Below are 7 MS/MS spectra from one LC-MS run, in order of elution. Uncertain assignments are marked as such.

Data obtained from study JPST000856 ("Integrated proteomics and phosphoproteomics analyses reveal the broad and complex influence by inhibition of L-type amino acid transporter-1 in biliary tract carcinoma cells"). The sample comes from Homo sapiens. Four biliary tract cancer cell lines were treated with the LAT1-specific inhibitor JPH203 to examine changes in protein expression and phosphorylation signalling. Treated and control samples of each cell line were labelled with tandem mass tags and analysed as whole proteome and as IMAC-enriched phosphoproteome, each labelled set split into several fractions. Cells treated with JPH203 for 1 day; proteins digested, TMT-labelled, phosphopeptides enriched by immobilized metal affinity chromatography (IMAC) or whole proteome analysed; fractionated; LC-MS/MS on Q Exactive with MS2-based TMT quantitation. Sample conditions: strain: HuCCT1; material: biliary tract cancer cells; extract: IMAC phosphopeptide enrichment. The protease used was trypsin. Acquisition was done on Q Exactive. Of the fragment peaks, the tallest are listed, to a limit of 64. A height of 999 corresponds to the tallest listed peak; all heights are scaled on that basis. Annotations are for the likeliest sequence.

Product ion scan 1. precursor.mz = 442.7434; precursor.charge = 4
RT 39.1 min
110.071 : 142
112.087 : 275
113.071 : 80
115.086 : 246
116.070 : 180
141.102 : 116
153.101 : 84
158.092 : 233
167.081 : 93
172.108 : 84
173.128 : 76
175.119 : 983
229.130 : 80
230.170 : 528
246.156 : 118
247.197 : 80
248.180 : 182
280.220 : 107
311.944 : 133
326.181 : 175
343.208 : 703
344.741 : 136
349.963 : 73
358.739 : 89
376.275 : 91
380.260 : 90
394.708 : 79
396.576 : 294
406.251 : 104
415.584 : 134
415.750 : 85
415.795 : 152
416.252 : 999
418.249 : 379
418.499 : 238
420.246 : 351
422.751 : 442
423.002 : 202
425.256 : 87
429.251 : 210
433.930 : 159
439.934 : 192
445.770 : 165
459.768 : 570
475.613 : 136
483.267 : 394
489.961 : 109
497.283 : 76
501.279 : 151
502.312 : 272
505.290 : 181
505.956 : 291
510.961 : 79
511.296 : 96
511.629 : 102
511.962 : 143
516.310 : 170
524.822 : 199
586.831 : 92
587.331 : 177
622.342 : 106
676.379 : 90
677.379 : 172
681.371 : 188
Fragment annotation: 175.119 is y1 +R | 246.156 is y2 +A | 343.208 is y3 +P | 172.108 is y3^2 | 358.739 is b2^2 +(tmt)-K(tmt)E | 416.252 is b3^2 +D | 459.768 is b4^2 +S | 516.310 is b5^2 +L | 396.576 is b6^3 +R | 415.584 is b7^3 +G | 158.092 is y1-NH3 | 229.130 is y2-NH3 | 326.181 is y3-NH3 | 483.267 is y5-H3PO4 | 420.246 is y8-H3PO4^2 | 418.249 is precursor-H3PO4^4 | 112.087 is imm. R-NH3 | 230.170 is whole tag | 418.499 is precursor-H3PO4^4 M+1
Plausible peptides:
* (tmt)-K(tmt)EDSLRGT(ph)PAR, 95%
* (tmt)-K(tmt)EDS(ph)LRGTPAR, 5%
Backbone bonds with an ion: 9 of 10 | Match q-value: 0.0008 | Taxon: Homo sapiens

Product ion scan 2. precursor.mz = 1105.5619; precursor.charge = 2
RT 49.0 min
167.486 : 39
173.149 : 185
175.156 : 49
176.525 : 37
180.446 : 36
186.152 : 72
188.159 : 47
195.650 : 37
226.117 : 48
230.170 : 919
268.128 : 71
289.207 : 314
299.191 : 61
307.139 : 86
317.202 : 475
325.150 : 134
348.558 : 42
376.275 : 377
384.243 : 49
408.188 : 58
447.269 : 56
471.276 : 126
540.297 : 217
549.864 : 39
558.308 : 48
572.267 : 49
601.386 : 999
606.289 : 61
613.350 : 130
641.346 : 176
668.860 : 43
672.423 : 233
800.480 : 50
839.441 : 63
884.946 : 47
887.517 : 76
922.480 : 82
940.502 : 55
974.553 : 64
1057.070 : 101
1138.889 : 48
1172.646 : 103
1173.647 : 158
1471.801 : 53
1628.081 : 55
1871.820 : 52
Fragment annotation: 376.275 is y1 +K(tmt) | 601.386 is y3 +PQ | 672.423 is y4 +A | 800.480 is y5 +Q | 887.517 is y6 +S | 974.553 is y7 +S | 1172.646 is y9 +PT | 1471.801 is y12 +PTT | 317.202 is b1 +(tmt)-S | 471.276 is b3 +PG | 558.308 is b4 +S | 540.297 is b4-H2O | 641.346 is b5-H3PO4 | 839.441 is b7-H3PO4 | 289.207 is a1 | 226.117 is internal PQ | 572.267 is internal PTSSQA | 230.170 is whole tag
Plausible peptides:
* (tmt)-SPGST(ph)PTTPTSSQAPQK(tmt), 95%
Backbone bonds with an ion: 11 of 16 | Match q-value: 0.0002 | Taxon: Homo sapiens

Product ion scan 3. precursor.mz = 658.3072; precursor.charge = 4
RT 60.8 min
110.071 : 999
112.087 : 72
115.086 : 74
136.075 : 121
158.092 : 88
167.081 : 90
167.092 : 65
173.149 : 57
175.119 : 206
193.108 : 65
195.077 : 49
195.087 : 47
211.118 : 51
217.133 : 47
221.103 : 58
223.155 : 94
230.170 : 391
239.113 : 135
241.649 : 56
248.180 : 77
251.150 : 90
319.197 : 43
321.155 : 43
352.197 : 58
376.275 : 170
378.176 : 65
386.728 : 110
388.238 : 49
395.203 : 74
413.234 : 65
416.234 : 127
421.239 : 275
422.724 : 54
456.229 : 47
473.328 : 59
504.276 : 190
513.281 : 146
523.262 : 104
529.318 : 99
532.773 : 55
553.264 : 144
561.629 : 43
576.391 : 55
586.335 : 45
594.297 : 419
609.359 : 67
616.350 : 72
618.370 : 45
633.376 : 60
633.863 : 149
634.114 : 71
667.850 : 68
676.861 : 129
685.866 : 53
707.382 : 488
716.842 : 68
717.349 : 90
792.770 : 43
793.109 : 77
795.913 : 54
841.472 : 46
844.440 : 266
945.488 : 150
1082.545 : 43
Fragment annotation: 175.119 is y1 +R | 395.203 is y3 +GY | 523.262 is y4 +Q | 594.297 is y5 +A | 707.382 is y6 +L | 844.440 is y7 +H | 422.724 is y7^2 | 945.488 is y8 +T | 1082.545 is y9 +H | 416.234 is b2 +(tmt)-GE | 529.318 is b3 +L | 616.350 is b4 +S | 386.728 is b5^2 +R | 158.092 is y1-NH3 | 321.155 is y2-NH3 | 378.176 is y3-NH3 | 532.773 is y9-H2O^2 | 841.472 is b6-H3PO4 | 421.239 is b6-H3PO4^2 | 553.264 is b8-H3PO4^2 | 388.238 is a2 | 211.118 is internal TH-CO | 221.103 is internal TH-H2O | 223.155 is internal HL-CO | 239.113 is internal TH | 251.150 is internal HL | 352.197 is internal THL | 110.071 is imm. H | 112.087 is imm. R-NH3 | 136.075 is imm. Y | 230.170 is whole tag
Plausible peptides:
* (tmt)-GELSRS(ph)PS(ph)PFTHTHLAQGYR, 75%
* (tmt)-GELSRS(ph)PSPFT(ph)HTHLAQGYR, 20%
Taxon: Homo sapiens

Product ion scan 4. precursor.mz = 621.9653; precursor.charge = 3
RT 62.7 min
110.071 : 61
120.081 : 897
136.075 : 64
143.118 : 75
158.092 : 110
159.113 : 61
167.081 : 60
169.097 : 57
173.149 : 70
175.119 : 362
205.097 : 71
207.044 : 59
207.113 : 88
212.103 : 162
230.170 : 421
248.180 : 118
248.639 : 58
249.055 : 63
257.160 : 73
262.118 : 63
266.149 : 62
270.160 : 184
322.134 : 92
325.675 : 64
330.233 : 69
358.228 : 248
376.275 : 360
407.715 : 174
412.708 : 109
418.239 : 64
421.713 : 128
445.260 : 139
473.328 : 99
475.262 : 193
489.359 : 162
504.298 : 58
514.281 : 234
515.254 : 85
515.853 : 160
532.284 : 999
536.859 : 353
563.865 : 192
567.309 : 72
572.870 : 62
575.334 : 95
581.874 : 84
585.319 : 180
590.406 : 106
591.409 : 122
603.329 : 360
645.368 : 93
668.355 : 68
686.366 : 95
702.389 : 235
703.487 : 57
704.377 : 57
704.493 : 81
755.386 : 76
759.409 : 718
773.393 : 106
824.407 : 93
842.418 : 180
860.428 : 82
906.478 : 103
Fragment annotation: 175.119 is y1 +R | 418.239 is y4 +GSV | 475.262 is y5 +G | 645.368 is y7 +LG | 702.389 is y8 +G | 759.409 is y9 +G | 906.478 is y10 +F | 358.228 is b1 +(tmt)-Q | 445.260 is b2 +S | 603.329 is b4 +SA | 704.377 is b5 +T | 158.092 is y1-NH3 | 257.160 is y2-NH3 | 515.254 is y6-NH3 | 514.281 is b3-H2O | 585.319 is b4-H2O | 686.366 is b5-H2O | 773.393 is b6-H3PO4 | 860.428 is b7-H3PO4 | 330.233 is a1 | 504.298 is a3 | 575.334 is a4 | 205.097 is internal FG | 262.118 is internal FGG | 120.081 is imm. F | 230.170 is whole tag
Plausible peptides:
* (tmt)-QSSATS(ph)SFGGLGGGSVR, 55%
* (tmt)-QSSATSS(ph)FGGLGGGSVR, 30%
* (tmt)-QSS(ph)ATSSFGGLGGGSVR, 10%
Taxon: Homo sapiens

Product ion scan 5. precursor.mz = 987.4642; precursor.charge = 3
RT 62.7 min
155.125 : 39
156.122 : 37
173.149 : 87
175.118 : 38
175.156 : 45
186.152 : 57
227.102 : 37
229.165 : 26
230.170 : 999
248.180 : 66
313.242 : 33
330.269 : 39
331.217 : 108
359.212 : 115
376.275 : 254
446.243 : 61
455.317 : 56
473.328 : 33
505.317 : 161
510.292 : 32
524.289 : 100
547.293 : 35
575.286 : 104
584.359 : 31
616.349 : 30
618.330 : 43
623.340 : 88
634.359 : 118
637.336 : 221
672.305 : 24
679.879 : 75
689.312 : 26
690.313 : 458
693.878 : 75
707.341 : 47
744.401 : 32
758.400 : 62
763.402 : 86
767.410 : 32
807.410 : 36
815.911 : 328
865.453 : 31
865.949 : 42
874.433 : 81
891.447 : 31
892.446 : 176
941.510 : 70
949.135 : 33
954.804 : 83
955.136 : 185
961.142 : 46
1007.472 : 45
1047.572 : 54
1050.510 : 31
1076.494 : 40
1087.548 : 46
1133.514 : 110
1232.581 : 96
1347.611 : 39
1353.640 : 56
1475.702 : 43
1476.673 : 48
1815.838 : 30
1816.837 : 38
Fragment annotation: 376.275 is y1 +K(tmt) | 505.317 is y2 +E | 634.359 is y3 +E | 763.402 is y4 +E | 892.446 is y5 +E | 1007.472 is y6 +D | 359.212 is b1 +(tmt)-E | 446.243 is b2 +S | 575.286 is b3 +E | 690.313 is b4 +D | 1047.572 is b5 +K(tmt) | 524.289 is b5^2 | 637.336 is b7^2 +PE | 693.878 is b8^2 +I | 758.400 is b9^2 +E | 815.911 is b10^2 +D | 865.453 is b11^2 +V | 616.349 is y3-H2O | 874.433 is y5-H2O | 1076.494 is y7-H3PO4 | 1133.514 is y8-H3PO4 | 1232.581 is y9-H3PO4 | 1347.611 is y10-H3PO4 | 1815.838 is y14-H3PO4 | 672.305 is b4-H2O | 1050.510 is b15-H3PO4^2 | 331.217 is a1 | 547.293 is a3 | 954.804 is precursor-H3PO4^3 | 227.102 is internal PE | 455.317 is internal K(tmt)P | 584.359 is internal K(tmt)PE | 230.170 is whole tag | 865.949 is b11^2 M+1 | 955.136 is precursor-H3PO4^3 M+1 | 1816.837 is y14-H3PO4 M+1
Plausible peptides:
* (tmt)-ESEDK(tmt)PEIEDVGS(ph)DEEEEK(tmt), 99%
Backbone bonds with an ion: 16 of 18 | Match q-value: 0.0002 | Taxon: Homo sapiens

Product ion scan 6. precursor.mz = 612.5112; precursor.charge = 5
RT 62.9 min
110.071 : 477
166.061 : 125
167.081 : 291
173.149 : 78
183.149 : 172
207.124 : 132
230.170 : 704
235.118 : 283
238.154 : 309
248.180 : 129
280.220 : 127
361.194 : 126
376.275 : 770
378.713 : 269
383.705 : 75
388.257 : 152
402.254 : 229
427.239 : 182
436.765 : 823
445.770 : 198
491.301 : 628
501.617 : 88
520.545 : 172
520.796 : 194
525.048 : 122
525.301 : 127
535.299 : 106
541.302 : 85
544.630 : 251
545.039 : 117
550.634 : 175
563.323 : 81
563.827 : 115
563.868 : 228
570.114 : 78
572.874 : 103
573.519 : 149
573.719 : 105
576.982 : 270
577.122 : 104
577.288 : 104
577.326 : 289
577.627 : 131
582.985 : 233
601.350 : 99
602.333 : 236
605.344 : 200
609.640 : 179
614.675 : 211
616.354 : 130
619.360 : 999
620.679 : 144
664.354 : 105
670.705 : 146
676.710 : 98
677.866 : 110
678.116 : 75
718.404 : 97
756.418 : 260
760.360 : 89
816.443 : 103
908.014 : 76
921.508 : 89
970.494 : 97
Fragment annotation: 376.275 is y1 +K(tmt) | 491.301 is y2 +D | 619.360 is y3 +Q | 756.418 is y4 +H | 378.713 is y4^2 | 427.239 is y5^2 +P | 402.254 is b3^2 +(tmt)-K(tmt)SE | 970.494 is b4 +S(ph) | 577.288 is b10^3 | 609.640 is b11^3 +P | 601.350 is y3-H2O | 602.333 is y3-NH3 | 616.354 is y9-H3PO4^2 | 436.765 is b4-H3PO4^2 | 816.443 is b10-H3PO4^2 | 921.508 is b12-H3PO4^2 | 207.124 is internal PH-CO | 235.118 is internal PH | 760.360 is internal PFRETE | 110.071 is imm. H | 230.170 is whole tag | 577.627 is b10^3 M+1
Plausible peptides:
* (tmt)-K(tmt)SES(ph)PFRETEPLVS(ph)PHQDK(tmt), 90%
* (tmt)-K(tmt)SESPFRET(ph)EPLVS(ph)PHQDK(tmt), 10%
Backbone bonds with an ion: 9 of 18 | Taxon: Homo sapiens

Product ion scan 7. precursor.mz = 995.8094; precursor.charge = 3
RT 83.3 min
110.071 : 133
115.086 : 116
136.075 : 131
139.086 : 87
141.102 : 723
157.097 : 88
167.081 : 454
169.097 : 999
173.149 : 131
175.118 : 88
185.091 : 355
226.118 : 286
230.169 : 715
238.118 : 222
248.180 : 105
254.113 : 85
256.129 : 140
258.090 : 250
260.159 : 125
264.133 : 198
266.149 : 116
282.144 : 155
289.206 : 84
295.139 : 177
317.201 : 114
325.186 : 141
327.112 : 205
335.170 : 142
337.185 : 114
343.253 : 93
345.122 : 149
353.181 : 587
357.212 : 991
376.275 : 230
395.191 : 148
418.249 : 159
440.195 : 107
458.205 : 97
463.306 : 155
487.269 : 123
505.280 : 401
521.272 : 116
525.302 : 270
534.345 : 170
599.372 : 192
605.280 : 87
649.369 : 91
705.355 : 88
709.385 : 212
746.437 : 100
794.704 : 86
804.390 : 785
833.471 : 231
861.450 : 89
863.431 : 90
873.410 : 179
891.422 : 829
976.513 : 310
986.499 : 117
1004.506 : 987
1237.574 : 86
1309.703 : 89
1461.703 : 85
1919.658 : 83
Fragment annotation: 260.159 is y3 +AGL | 357.212 is y4 +P | 525.302 is y6 +PA | 709.385 is y8 +PS | 317.201 is b1 +(tmt)-S | 418.249 is b2 +T | 505.280 is b3 +S | 804.390 is b6 +PSD | 891.422 is b7 +S | 1004.506 is b8 +L | 1461.703 is b12 | 487.269 is b3-H2O | 873.410 is b7-H2O | 986.499 is b8-H2O | 289.206 is a1 | 863.431 is a7 | 976.513 is a8 | 226.118 is internal PAG | 238.118 is internal SPA-H2O | 256.129 is internal SPA | 264.133 is internal PSP-H2O | 266.149 is internal PAP | 282.144 is internal PSP | 327.112 is internal PC(cam)S-H2O | 337.185 is internal PAPA | 345.122 is internal PC(cam)S | 353.181 is internal SPAP | 458.205 is internal SLPC(cam) | 521.272 is internal PAPSPA | 230.169 is whole tag
Plausible peptides:
* (tmt)-STSPSDSLPC(cam)SLAGSPAPS(ph)PAPSPAPAGL, 65%
* (tmt)-STSPSDSLPC(cam)SLAGS(ph)PAPSPAPSPAPAGL, 25%
* something else, 10%
Taxon: Homo sapiens